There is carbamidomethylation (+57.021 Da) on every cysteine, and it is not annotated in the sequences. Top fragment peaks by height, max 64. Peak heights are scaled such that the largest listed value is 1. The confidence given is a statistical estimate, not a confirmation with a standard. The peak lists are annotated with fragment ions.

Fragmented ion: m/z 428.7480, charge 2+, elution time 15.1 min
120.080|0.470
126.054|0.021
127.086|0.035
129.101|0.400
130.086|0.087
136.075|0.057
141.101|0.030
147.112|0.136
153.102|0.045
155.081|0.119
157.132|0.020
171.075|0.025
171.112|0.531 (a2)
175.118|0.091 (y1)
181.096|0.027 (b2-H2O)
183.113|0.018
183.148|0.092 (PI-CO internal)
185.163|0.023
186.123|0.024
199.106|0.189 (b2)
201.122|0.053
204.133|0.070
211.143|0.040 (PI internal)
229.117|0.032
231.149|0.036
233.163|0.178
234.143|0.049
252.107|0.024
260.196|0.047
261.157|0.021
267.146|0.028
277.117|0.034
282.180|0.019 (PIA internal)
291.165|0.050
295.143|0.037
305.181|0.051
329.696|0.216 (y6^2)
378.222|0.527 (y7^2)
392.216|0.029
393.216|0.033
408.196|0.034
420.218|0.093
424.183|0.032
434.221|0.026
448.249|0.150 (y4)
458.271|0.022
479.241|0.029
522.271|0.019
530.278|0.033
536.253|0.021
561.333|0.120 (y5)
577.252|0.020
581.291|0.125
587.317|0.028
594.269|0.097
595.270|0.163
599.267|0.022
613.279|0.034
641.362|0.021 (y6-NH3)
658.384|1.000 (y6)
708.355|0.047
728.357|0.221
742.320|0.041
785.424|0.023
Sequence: TPPIATTR 95%
Modified residues: none; Calculated mass: 855.4814 Da; Intensity explained: 47%; Bonds covered: 5 of 7; Observed mass: 855.481 Da; Order taken from the database: A5-T7

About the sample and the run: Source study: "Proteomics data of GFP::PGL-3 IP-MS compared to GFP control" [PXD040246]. Derived from Caenorhabditis elegans. Digestion of the proteins employed trypsin. Instrument: Orbitrap Exploris 480 (fragmentation by HCD).